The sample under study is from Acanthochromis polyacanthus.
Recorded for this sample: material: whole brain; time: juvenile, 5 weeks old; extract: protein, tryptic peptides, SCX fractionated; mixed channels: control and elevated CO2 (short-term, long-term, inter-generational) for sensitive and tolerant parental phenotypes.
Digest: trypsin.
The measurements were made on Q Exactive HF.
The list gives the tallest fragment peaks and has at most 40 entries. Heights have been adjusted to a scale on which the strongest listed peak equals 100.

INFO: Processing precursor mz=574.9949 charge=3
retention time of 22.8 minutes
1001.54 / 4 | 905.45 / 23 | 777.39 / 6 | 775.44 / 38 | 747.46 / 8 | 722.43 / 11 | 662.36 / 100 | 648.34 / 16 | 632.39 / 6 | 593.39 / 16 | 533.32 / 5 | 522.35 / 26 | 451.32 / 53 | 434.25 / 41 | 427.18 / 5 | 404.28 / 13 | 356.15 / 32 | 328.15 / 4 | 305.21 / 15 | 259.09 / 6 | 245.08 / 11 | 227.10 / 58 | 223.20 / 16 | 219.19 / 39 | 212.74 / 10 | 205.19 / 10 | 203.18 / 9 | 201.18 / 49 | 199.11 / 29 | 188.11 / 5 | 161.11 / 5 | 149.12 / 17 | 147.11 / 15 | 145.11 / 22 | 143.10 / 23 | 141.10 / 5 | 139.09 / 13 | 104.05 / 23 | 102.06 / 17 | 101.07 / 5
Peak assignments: {"451.32": "y1", "522.35": "y2", "593.39": "y3", "722.43": "y4", "434.25": "b1", "662.36": "b3", "775.44": "b4", "1001.54": "b6", "356.15": "PEE internal", "427.18": "PEEA internal", "102.06": "Imm-E", "305.21": "cleaved tag"}
Putative peptide: [iTRAQ8plex]-ELDIPEEAAK[iTRAQ8plex]
Confidence: 99%
Runners-up: -
Formula: C62[13C]14H127N17[15N]2O25
Theoretical neutral mass: 1721.9661 Da
Error: -1.9 ppm
Intensity explained: 44%
From protein: peptidyl-tRNA hydrolase (A0A3Q1GUZ7)
Measured neutral mass: 1721.963 Da